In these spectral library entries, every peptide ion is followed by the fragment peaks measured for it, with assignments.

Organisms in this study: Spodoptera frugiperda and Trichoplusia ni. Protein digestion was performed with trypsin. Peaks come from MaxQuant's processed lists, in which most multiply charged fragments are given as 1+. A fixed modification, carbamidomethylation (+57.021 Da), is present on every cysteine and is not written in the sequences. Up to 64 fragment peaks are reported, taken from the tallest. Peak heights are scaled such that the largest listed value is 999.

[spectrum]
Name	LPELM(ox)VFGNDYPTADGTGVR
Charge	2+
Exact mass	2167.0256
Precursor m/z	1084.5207
mass | rel. int. | Ion
120.081 | 29 | immonium F
166.053 | 58 | 
175.119 | 201 | y1
180.102 | 73 | 
183.149 | 189 | a2
197.128 | 44 | 
199.108 | 104 | internal-PT
211.144 | 258 | b2
219.116 | 59 | internal-M(ox)V-CO
227.102 | 480 | internal-PE
243.134 | 44 | internal-EL
247.111 | 69 | internal-M(ox)V
261.126 | 171 | internal-LM(ox)
296.197 | 27 | 
312.191 | 80 | a3
322.176 | 98 | b3-H2O
331.207 | 90 | y3
340.186 | 895 | b3
360.194 | 104 | internal-LM(ox)V
372.159 | 112 | internal-ELM(ox)-H2O
385.171 | 37 | internal-PTAD
390.168 | 53 | internal-ELM(ox)
394.179 | 52 | internal-M(ox)VF
394.231 | 36 | 
400.153 | 41 | 
423.224 | 160 | 
425.277 | 127 | a4
432.256 | 33 | y4
434.168 | 27 | internal-FGND
453.272 | 144 | b4
469.211 | 43 | 
487.221 | 347 | internal-PELM(ox)
489.278 | 999 | y5
508.315 | 83 | 
522.292 | 61 | 
536.308 | 94 | b5-CH4SO
558.295 | 79 | 
572.310 | 71 | a5
586.289 | 171 | y6-H2O
600.306 | 196 | b5
604.304 | 96 | y6
607.381 | 53 | 
635.378 | 46 | b6-CH4SO
669.361 | 36 | 
671.380 | 107 | a6
675.341 | 60 | y7
699.375 | 84 | b6
733.358 | 41 | internal-PELM(ox)VF
776.392 | 43 | y8
856.419 | 34 | y9-NH3
873.441 | 468 | y9
1019.476 | 35 | y10-NH3
1036.504 | 472 | y10
1132.521 | 28 | 
1151.531 | 103 | y11
1265.574 | 89 | y12
1305.573 | 38 | y13-NH3
1322.596 | 385 | y13
1452.644 | 45 | y14-NH3
1469.664 | 439 | y14
1568.730 | 192 | y15
1651.769 | 114 | y16-CH4SO
1715.770 | 29 | y16
1764.853 | 35 | y17-CH4SO
Estimated confidence: confident, 99%

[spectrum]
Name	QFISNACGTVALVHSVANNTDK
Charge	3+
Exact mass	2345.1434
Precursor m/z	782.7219
mass | rel. int. | Ion
110.071 | 597 | immonium H
120.081 | 450 | immonium F
129.102 | 915 | y1-H2O
130.086 | 226 | y1-NH3
136.076 | 302 | 
147.113 | 388 | y1
157.133 | 338 | internal-AL-CO
169.097 | 157 | internal-SV-H2O
172.116 | 134 | 
173.128 | 198 | internal-IS-CO
175.119 | 299 | 
185.128 | 147 | internal-AL
185.165 | 137 | 
186.089 | 155 | internal-NA
187.108 | 165 | internal-SV
187.144 | 183 | 
201.123 | 273 | internal-IS
202.082 | 319 | internal-SN
215.139 | 142 | 
216.098 | 136 | internal-NT
217.137 | 538 | 
230.129 | 250 | 
231.113 | 615 | 
237.135 | 144 | internal-VH
240.134 | 129 | 
245.132 | 189 | 
248.139 | 841 | a2
258.125 | 323 | b2-H2O
262.139 | 198 | y2
272.171 | 162 | 
273.119 | 289 | internal-SNA
276.134 | 598 | b2
319.109 | 136 | internal-CGT
344.196 | 128 | 
359.137 | 206 | 
363.188 | 140 | y3
372.191 | 246 | b3-NH3
389.218 | 218 | b3
430.176 | 143 | 
447.199 | 168 | 
497.283 | 148 | 
535.265 | 151 | 
541.310 | 344 | 
543.747 | 131 | 
591.274 | 173 | y5
644.300 | 282 | b6-NH3
662.311 | 327 | y6
664.306 | 152 | 
735.340 | 441 | 
761.380 | 188 | y7
848.415 | 925 | y8
919.462 | 333 | 
961.421 | 161 | b9-H2O
985.468 | 999 | y9
1020.510 | 301 | 
1084.536 | 466 | y10
1131.519 | 181 | b11-H2O
1197.622 | 229 | y11
1268.654 | 352 | y12
1322.635 | 222 | 
1525.800 | 211 | y15
1685.820 | 188 | y16
1804.899 | 203 | 
1957.938 | 166 | y19
Estimated confidence: confident, 99%